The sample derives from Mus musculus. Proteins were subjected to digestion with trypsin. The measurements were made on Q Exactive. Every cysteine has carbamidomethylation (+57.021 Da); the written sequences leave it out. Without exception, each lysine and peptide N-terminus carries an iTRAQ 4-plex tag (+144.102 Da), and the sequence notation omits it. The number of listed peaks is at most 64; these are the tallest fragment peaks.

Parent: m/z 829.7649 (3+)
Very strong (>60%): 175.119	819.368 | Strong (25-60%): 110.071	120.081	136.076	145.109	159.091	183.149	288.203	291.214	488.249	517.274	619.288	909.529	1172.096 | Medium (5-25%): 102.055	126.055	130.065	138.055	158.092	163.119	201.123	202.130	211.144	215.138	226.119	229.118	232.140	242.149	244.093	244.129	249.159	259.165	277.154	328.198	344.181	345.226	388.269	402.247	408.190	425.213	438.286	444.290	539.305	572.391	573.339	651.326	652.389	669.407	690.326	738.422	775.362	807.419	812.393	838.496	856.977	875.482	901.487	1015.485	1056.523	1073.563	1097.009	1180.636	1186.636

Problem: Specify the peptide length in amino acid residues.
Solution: Its length is 21 residues.

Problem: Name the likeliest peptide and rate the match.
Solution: GLSDEELRQELQATAEEVLGR, probability 99%

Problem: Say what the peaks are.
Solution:
- 175.119: y1
- 232.140: y2
- 345.226: y3
- 444.290: y4
- 573.339: y5
- 1073.563: y10
- 1186.636: y11
- 856.977: y15++
- 202.130: b1
- 402.247: b3
- 517.274: b4
- 775.362: b6
- 651.326: b10++
- 807.419: b13++
- 158.092: y1-NH3
- 328.198: y3-NH3
- 1056.523: y10-NH3
- 226.119: internal-ATA-H2O
- 244.129: internal-ATA
- 102.055: immonium E
- 145.109: cleaved tag